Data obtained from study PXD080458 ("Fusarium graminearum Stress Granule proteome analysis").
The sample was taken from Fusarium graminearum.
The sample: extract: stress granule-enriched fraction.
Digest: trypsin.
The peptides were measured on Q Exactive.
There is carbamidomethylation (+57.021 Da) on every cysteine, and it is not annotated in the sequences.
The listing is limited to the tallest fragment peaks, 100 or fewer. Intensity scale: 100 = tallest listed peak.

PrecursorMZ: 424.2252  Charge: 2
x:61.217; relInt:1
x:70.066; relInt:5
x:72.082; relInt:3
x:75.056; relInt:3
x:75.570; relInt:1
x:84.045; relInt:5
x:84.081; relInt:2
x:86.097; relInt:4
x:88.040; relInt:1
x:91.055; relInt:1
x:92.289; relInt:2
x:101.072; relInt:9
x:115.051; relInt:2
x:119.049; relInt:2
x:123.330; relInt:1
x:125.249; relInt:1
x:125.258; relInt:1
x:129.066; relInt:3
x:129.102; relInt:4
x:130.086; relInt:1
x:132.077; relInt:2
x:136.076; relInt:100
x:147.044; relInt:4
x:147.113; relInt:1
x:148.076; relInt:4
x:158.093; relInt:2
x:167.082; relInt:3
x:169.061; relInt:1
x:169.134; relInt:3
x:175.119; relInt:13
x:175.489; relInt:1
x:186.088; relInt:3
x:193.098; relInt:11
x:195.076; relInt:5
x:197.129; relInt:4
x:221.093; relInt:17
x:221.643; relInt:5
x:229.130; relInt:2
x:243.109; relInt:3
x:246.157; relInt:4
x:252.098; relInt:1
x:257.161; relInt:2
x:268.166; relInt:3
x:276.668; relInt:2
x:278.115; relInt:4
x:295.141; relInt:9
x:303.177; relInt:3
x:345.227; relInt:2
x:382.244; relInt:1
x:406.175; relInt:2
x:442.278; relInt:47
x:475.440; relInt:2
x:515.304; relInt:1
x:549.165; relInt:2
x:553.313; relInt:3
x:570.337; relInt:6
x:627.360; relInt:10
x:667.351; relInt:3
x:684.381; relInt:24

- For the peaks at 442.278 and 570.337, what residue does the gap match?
  Gap: 128.059 | Match: glutamine (Q) | Residue mass: 128.059

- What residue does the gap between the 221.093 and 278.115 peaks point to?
  The match is glycine (G): gap 57.022, residue mass 57.021.

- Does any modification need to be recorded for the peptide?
  None to report.

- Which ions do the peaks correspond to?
  imm(P) at 70.07, imm(V) at 72.08, imm(Q-NH3) at 84.05, imm(Q) at 101.07, int(GG) at 115.05, imm(Y) at 136.08, y1-NH3+ at 158.09, int(PV-CO) at 169.13, y1+ at 175.12, int(GQ) at 186.09, a2+ at 193.10, int(PV) at 197.13, b2+ at 221.09, y4++ at 221.64, y2-NH3+ at 229.13, int(GGQ) at 243.11, y2+ at 246.16, int(PVA) at 268.17, b3+ at 278.12, y3+ at 345.23, b4+ at 406.18, y4+ at 442.28, y5-NH3+ at 553.31, y5+ at 570.34, y6+ at 627.36, y7-NH3+ at 667.35, y7+ at 684.38

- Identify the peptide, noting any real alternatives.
  YGGQPVAR
Confidence: secure